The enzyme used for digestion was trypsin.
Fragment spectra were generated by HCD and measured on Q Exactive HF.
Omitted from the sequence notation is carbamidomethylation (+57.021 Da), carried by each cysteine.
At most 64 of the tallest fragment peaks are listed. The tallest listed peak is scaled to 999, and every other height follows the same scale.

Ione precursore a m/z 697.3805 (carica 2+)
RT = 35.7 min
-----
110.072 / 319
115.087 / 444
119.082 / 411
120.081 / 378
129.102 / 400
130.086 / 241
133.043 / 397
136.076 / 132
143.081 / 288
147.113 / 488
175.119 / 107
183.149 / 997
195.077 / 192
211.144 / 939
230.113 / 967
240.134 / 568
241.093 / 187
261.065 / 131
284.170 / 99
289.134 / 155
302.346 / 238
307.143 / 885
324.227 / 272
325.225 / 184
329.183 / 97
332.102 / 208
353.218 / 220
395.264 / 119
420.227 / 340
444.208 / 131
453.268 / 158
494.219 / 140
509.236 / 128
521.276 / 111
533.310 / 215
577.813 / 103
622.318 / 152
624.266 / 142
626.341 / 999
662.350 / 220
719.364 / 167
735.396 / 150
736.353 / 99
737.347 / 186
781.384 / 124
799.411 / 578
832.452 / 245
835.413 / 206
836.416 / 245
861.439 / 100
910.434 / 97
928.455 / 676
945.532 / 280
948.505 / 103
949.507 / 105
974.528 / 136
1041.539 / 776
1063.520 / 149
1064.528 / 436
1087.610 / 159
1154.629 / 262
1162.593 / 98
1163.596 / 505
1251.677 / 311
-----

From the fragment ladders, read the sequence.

The precursor's neutral mass is 1392.746 Da, given m/z 697.3805 and charge 2+.

y ions in order from the C-terminus, measured from water plus a proton (19.018):
y1 147.113: +128.095 = K
y2 307.143: +160.030 = C(+57.02)
y3 420.227: +113.084 = L/I
y4 533.310: +113.083 = L/I
y5 662.350: +129.040 = E
y6 799.411: +137.061 = H
y7 928.455: +129.044 = E
y8 1041.539: +113.084 = L/I
y9 1154.629: +113.090 = L/I
y10 1251.677: +97.048 = P
MH+ exceeds the last y ion by 142.08, corresponding to perhaps A + A

We read the b series from the N-terminus, starting from a proton (1.007):
b2 143.081: +142.074 = perhaps A + A
b3 240.134: +97.053 = P
b4 353.218: +113.084 = L/I
b ion 861.439: +508.221 = residues not identified by this step
b ion 974.528: +113.089 = L/I
b ion 1087.610: +113.082 = L/I
Subtract the last b ion from the whole peptide (MH+, less water): 288.13 = possibly C(+57.02) + K (order not shown)

So far the sequence reads [gap 142.074]PLLEHELLCK, with masses in place of the unread parts. Any L could be I.

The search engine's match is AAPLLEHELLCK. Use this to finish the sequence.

142.074: AA, 142.074 by calculation
The whole peptide comes to 1392.744 Da, against 1392.746 measured.

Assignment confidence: firm
Identified fragments: 110.072 (imm H), 115.087 (a2), 129.102 (y1-H2O), 130.086 (y1-NH3), 133.043 (imm C(cam)), 143.081 (b2), 147.113 (y1), 183.149 (internal-PL-CO), 211.144 (internal-PL), 240.134 (b3), 289.134 (y2-H2O), 307.143 (y2), 324.227 (internal-PLL), 325.225 (a4), 353.218 (b4), 395.264 (internal-APLL), 420.227 (y3), 453.268 (internal-PLLE), 509.236 (internal-LEHE), 521.276 (y8^2+), 533.310 (y4), 577.813 (y9^2+), 626.341 (y10^2+), 662.350 (y5), 799.411 (y6), 861.439 (b8), 928.455 (y7), 974.528 (b9), 1041.539 (y8), 1087.610 (b10), 1154.629 (y9), 1251.677 (y10)